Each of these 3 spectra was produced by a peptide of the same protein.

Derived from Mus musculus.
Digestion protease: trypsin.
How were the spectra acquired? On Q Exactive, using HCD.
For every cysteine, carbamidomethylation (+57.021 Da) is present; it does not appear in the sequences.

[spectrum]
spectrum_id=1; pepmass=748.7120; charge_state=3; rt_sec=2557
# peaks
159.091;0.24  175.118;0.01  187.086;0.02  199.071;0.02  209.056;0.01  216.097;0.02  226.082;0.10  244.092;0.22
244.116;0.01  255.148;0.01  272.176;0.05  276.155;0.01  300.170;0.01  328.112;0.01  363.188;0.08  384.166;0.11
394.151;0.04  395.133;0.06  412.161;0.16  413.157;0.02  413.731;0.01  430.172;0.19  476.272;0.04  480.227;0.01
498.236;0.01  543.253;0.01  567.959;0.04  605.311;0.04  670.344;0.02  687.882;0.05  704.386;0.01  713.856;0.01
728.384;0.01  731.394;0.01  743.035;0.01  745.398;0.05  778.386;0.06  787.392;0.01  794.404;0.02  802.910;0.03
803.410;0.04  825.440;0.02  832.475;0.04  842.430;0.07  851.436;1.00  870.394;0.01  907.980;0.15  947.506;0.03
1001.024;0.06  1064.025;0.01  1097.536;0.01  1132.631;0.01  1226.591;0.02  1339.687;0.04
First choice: ENWLPDDK[GG]GKDKVEISEK
Confidence: fairly high
Other contenders: ENWLPDDKGK[GG]DKVEISEK [very low]
Explained peaks under the best match:
159.091 → imm W
216.097 → a2
226.082 → b2-H2O
244.092 → b2
272.176 → internal-WL-CO
276.155 → y2
300.170 → internal-WL
328.112 → internal-PDD
363.188 → y3
412.161 → b3-H2O
430.172 → b3
476.272 → y4
543.253 → b4
605.311 → y5
687.882 → y11++
704.386 → y6
743.035 → precursor-NH3+++
745.398 → y12++
794.404 → y13-NH3++
802.910 → y13++
803.410 → y13++ isotope
832.475 → y7
842.430 → y14-H2O++
851.436 → y14++
907.980 → y15++
947.506 → y8
1001.024 → y16++
1132.631 → y10

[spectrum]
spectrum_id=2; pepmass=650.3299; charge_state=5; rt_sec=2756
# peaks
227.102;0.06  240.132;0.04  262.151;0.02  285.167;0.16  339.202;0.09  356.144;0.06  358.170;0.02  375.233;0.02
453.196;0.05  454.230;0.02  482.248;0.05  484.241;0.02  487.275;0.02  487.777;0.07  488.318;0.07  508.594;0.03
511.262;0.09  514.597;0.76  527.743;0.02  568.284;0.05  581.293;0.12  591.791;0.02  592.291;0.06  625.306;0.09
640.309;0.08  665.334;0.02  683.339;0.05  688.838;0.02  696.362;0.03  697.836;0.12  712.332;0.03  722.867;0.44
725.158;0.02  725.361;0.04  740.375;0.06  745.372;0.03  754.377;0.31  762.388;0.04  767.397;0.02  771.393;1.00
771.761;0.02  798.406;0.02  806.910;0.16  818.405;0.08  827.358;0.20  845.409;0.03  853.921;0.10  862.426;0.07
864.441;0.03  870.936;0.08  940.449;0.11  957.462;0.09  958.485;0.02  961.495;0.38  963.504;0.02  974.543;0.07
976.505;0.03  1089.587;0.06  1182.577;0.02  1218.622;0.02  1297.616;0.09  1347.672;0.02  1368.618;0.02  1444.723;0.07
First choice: RQPEGGSDLK[GG]DPLQAPPEEKPSSSDLISR
Confidence: high
Other contenders: none
Explained peaks:
227.102 → internal-PE
262.151 → y2
285.167 → b2
339.202 → internal-PLQ
356.144 → internal-PEE
358.170 → internal-K[GG]D
375.233 → y3
453.196 → internal-PPEE
454.230 → internal-DPLQ
482.248 → y13+++
484.241 → internal-PEEK
488.318 → y4
511.262 → b4
514.597 → y14+++
568.284 → b5
581.293 → internal-PPEEK
591.791 → b10++
625.306 → b6
640.309 → b11-H2O++
665.334 → y12-H2O++
688.838 → b12-H2O++
697.836 → b12++
712.332 → b7
722.867 → y13++
745.372 → b13-H2O++
754.377 → b13++
762.388 → y14-H2O++
771.393 → y14++
798.406 → y15-NH3++
806.910 → y15++
818.405 → b14++
827.358 → b8
845.409 → b15-NH3++
853.921 → b15++
862.426 → y16-NH3++
864.441 → y8
870.936 → y16++
940.449 → b9
961.495 → y9
1089.587 → y10
1182.577 → b10
1218.622 → y11
1297.616 → b11
1347.672 → y12
1444.723 → y13

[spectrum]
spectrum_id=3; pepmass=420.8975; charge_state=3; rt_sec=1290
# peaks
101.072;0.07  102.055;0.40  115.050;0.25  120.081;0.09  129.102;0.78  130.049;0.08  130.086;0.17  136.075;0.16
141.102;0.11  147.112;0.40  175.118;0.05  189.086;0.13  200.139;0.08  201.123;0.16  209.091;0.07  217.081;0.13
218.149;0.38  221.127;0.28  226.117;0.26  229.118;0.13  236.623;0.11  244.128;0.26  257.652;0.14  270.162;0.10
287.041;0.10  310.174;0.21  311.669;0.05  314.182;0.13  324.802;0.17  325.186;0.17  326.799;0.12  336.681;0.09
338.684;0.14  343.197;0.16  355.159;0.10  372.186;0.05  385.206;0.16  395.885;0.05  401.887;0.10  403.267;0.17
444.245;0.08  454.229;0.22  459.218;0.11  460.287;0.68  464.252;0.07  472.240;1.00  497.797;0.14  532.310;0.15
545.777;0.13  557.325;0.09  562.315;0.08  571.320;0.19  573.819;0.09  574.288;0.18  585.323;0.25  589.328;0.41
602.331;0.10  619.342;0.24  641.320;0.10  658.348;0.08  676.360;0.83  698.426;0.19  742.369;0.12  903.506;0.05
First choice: DKVEISEK[GG]AK
Confidence: high
Other contenders: none
Explained peaks:
102.055 → imm E
129.102 → y1-H2O
130.086 → y1-NH3
147.112 → y1
189.086 → internal-SE-CO
200.139 → y2-H2O
201.123 → y2-NH3
217.081 → internal-SE
218.149 → y2
226.117 → b2-H2O
229.118 → internal-VE
236.623 → b4++
244.128 → b2
314.182 → internal-K[GG]A
325.186 → b3-H2O
336.681 → b6++
338.684 → y5++
343.197 → b3
372.186 → internal-EK[GG]
444.245 → a4
454.229 → b4-H2O
459.218 → internal-SEK[GG]
460.287 → y3
472.240 → b4
557.325 → a5
571.320 → y4-H2O
585.323 → b5
589.328 → y4
658.348 → y5-H2O
676.360 → y5

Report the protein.
E3 ubiquitin-protein ligase Mdm2 (Mdm2, P23804).

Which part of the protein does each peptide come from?
RQPEGGSDLKDPLQAPPEEKPSSSDLISR (124-152), ENWLPDDKGKDKVEISEK (325-342), DKVEISEKAK (335-344).

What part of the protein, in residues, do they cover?
49 out of 489 residues (10%).